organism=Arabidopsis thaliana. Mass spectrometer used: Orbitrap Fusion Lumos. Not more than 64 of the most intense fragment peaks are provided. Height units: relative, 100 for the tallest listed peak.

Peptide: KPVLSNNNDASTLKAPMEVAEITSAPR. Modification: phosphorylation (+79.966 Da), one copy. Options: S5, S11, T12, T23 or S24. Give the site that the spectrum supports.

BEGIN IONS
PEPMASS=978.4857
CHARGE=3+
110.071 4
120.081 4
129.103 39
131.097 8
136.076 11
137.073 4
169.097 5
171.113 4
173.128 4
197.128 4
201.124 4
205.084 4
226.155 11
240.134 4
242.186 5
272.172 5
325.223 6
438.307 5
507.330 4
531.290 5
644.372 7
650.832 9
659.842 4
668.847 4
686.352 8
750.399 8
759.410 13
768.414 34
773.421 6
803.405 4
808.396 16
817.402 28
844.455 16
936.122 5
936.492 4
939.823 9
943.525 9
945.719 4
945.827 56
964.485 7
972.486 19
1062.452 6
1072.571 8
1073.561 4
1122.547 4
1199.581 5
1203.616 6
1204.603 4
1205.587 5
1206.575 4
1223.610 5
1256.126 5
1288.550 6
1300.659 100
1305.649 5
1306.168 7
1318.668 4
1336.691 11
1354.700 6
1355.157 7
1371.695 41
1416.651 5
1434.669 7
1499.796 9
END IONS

Take y18++ at 936.492 and b9+ at 1062.452: this evidence fits S5 and not S11. Localization to S5 is in line with y18++ at 936.492 and b9+ at 1062.452; localization to T12 is not. The ion evidence from y8+ at 844.455, y9+ at 943.525 and y12+ at 1300.659 matches a modified S5 and not a modification on T23. S5 is the modified position, so the peptide reads KPVLS[+79.9663]NNNDASTLKAPMEVAEITSAPR.

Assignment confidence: 98%
Labelled peaks:
1300.659: y12+
945.827: prec-H3PO4+++
1371.695: y13+
768.414: b15-H3PO4++
817.402: b15++
972.486: prec-H2O+++
844.455: y8+
808.396: b15-H2O++
226.155: b2+
1336.691: b13-H3PO4+
943.525: y9+
1499.796: y14+
650.832: y12++
750.399: y14++
686.352: y13++
1072.571: y10+
1434.669: b13+
964.485: b9-H3PO4+
644.372: y6+
773.421: y7+
1203.616: y11+
1062.452: b9+
325.223: b3+
438.307: b4+
1223.610: b12-H3PO4+
1416.651: b13-H2O+
242.186: int(LK)
272.172: y2+
1256.126: y24-H3PO4++
531.290: y5+
1199.581: y23-H3PO4++
1205.587: y11+ 13C2
169.097: int(AP)
1073.561: y10+ 13C
1204.603: y11+ 13C
936.492: y18++
171.113: int(VA)
1206.575: y11+ 13C3
507.330: b5-H3PO4+
668.847: b13-H3PO4++
197.128: int(PV)
1122.547: b11-H3PO4+